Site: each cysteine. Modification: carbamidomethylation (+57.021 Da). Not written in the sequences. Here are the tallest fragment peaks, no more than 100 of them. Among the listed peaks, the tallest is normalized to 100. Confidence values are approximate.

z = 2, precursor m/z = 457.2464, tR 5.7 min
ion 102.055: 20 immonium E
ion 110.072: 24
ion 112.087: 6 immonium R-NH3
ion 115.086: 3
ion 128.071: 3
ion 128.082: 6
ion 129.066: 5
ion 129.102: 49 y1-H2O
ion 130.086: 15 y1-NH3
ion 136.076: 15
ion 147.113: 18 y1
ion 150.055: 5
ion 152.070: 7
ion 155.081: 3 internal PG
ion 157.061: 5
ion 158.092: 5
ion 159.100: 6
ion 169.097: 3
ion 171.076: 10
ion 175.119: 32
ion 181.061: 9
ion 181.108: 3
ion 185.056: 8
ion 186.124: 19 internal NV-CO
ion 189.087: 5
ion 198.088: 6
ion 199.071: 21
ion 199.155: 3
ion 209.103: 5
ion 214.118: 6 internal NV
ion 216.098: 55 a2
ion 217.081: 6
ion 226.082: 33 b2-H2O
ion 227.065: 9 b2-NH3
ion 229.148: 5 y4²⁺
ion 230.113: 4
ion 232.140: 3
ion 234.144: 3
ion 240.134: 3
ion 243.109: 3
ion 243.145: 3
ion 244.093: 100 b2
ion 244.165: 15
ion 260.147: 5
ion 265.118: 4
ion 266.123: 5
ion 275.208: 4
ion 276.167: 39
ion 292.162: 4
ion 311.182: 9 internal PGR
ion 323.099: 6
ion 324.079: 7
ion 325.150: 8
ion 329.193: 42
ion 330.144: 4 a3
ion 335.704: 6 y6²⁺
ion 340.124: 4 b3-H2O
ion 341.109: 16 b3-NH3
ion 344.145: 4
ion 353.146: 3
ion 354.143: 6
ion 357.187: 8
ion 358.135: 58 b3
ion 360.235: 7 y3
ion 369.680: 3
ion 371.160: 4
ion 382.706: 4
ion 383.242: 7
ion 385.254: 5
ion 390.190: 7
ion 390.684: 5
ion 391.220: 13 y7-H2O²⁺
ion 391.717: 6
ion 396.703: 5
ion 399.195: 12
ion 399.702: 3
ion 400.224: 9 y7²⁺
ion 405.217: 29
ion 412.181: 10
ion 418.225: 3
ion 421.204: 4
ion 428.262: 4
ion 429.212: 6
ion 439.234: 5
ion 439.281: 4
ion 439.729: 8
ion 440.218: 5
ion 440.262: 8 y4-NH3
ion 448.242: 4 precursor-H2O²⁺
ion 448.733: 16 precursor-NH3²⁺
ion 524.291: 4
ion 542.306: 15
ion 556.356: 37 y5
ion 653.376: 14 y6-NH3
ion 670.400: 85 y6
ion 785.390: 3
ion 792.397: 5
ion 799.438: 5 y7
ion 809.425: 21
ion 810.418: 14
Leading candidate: NENVPGRK (confidence 99%)
Modified residues: none; Elemental formula: C37H64N14O13; Precursor error: +0.6 ppm; Bonds covered: 6 of 7

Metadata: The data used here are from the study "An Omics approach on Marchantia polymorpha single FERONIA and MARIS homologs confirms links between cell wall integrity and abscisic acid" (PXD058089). Organism(s): Marchantia polymorpha. Sample conditions: run type: fraction series; material: thallus with rhizoids; pooled conditions: Tak-1, Tak-2, Mpfer-1, Mpmri-1; extract: strong cation exchange fractionation; fraction: SCX fraction 8. Cleavage enzyme: trypsin. Instrument used: Q Exactive Plus. Fragmentation used: HCD.